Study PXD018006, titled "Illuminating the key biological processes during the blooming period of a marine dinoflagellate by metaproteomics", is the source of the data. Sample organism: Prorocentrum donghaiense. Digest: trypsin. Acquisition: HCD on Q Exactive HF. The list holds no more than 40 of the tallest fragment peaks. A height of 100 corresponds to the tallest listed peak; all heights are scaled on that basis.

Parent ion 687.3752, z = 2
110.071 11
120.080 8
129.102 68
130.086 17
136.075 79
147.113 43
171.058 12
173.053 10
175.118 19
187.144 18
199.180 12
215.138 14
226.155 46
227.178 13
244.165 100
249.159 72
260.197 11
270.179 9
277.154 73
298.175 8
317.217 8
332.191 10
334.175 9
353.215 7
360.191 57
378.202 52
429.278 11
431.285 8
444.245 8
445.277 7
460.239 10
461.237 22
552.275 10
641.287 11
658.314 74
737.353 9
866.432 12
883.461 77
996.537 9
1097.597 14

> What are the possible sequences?
YLTLPKPNDNAK (confidence 0.99)

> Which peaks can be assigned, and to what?
immonium Y at 136.075 | y8 at 883.461 | y6 at 658.314 | b2 at 277.154 | a2 at 249.159 | y1-H2O at 129.102 | b3-H2O at 360.191 | b3 at 378.202 | int(PK) at 226.155 | y1 at 147.113 | int(LT-CO) at 187.144 | y1-NH3 at 130.086 | int(LT) at 215.138 | y10 at 1097.597 | y8-NH3 at 866.432 | y6-NH3 at 641.287 | y3 at 332.191 | int(PKPND) at 552.275 | y9 at 996.537

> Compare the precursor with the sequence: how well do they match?
By calculation the m/z is 687.3748, which means an error of +0.6 ppm.

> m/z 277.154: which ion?
For m/z 277.154, the assignment is b2: the first 2 residues (YL), charge 1+.

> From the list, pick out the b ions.
b2 and b3.

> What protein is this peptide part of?
Uncharacterized protein (PCOR1329_LOCUS83085, A0ABN9YA23, Prorocentrum cordatum), residues 751 to 762.